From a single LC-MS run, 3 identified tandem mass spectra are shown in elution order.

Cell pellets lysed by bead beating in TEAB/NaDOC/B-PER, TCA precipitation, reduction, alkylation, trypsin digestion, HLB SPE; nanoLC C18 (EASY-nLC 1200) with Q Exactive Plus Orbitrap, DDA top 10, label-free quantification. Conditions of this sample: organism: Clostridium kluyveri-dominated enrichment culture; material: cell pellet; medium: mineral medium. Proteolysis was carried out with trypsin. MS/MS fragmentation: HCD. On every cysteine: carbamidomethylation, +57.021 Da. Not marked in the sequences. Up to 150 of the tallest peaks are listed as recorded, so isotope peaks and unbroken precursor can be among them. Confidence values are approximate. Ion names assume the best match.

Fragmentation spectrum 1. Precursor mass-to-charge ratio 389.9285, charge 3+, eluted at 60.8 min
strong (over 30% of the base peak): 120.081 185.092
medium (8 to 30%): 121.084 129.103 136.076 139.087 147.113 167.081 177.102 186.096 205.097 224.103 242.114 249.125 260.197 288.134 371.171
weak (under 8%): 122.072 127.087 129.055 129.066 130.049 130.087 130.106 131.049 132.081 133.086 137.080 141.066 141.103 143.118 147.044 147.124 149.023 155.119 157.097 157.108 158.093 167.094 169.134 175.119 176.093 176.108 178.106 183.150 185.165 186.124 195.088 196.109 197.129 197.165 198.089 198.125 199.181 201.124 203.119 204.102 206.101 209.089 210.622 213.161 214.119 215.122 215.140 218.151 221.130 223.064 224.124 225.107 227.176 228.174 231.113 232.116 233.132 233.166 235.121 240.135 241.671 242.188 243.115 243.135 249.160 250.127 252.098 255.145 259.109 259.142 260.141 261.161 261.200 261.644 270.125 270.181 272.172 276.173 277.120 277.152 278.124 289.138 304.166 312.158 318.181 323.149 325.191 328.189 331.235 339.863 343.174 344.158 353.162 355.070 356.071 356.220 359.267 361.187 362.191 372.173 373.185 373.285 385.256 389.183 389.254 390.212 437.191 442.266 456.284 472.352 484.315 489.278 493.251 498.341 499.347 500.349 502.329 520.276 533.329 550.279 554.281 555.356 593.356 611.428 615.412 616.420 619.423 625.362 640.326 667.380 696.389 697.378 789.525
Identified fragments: y1 (175.119) | y2 (272.172) | y3 (385.256) | y4 (498.341) | y5 (611.428) | b2 (228.174) | b4 (442.266) | b5 (555.356) | y1-H2O (157.108) | y1-NH3 (158.093) | y2-NH3 (255.145) | b3-H2O (325.191) | y4+i (499.347) | y4+2i (500.349)
ID: VKDVIIIIPR via the M+2 peak, 0.85; alternatively other, 0.15
Share of listed intensity explained: 6%; Backbone bonds with an ion: 7 of 9; Stretches of unproven order: V1-K2, D3-V4

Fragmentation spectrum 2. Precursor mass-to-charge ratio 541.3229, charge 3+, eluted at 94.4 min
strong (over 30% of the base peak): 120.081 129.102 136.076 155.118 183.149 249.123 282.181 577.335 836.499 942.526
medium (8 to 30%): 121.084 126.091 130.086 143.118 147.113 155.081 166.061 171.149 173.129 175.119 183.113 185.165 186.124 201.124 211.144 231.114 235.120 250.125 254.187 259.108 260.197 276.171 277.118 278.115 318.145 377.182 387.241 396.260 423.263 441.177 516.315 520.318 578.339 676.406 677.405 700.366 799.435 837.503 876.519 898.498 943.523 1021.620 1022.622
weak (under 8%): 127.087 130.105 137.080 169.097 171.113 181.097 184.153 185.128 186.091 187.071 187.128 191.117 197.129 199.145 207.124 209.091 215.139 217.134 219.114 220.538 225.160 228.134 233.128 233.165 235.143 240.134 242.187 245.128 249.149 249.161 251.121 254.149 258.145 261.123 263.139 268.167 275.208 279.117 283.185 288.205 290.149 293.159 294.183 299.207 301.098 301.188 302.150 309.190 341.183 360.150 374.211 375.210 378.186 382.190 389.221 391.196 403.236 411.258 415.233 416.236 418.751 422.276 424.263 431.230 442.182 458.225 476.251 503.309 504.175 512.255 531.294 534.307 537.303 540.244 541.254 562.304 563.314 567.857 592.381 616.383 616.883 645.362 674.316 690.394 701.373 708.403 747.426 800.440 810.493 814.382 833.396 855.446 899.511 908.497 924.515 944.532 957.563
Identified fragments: y1 (147.113) | y2 (275.208) | y3 (422.276) | y5 (592.381) | y7 (836.499) | y7²⁺ (418.751) | y9 (1021.620) | y10²⁺ (567.857) | y11²⁺ (616.383) | y11³⁺ (411.258) | b2 (277.118) | y1-H2O (129.102) | y1-NH3 (130.086) | b2-H2O (259.108) | a2 (249.123) | internal-PIG (268.167) | internal-IGK (299.207) | internal-PFG (302.150) | internal-PIGK (396.260) | internal-PFGI (415.233) | internal-PFGIF (562.304) | internal-PFGIFK (690.394) | imm(F) (120.081) | imm(F)+i (121.084) | y1-H2O+i (130.105) | a2+i (250.125) | internal-PFGI+i (416.236) | y11²⁺+i (616.883) | y7+i (837.503) | y9+i (1022.622)
ID: EFLPIGKPFGIFKK via the M+1 peak, 0.99
Share of listed intensity explained: 34%; Backbone bonds with an ion: 9 of 13; Stretches of unproven order: E1-F2, G6-K7, P8-F9, G10-I11

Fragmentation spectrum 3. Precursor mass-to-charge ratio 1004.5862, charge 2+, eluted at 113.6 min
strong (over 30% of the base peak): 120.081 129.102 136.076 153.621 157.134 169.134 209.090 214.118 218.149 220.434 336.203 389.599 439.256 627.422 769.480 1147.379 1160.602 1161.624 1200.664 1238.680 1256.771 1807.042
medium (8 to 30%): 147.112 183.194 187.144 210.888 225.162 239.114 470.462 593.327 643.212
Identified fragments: y1 (147.112) | y2 (218.149) | y7 (769.480) | y11 (1256.771) | b3 (336.203) | b11 (1238.680) | y1-H2O (129.102) | internal-PVLE (439.256) | imm(F) (120.081)
ID: VVHTSNIFLNIPVLELAK via the M+1 peak, 0.90
Share of listed intensity explained: 36%; Backbone bonds with an ion: 5 of 17; Stretches of unproven order: V1-H3, T4-I7, F8-I11, P12-L16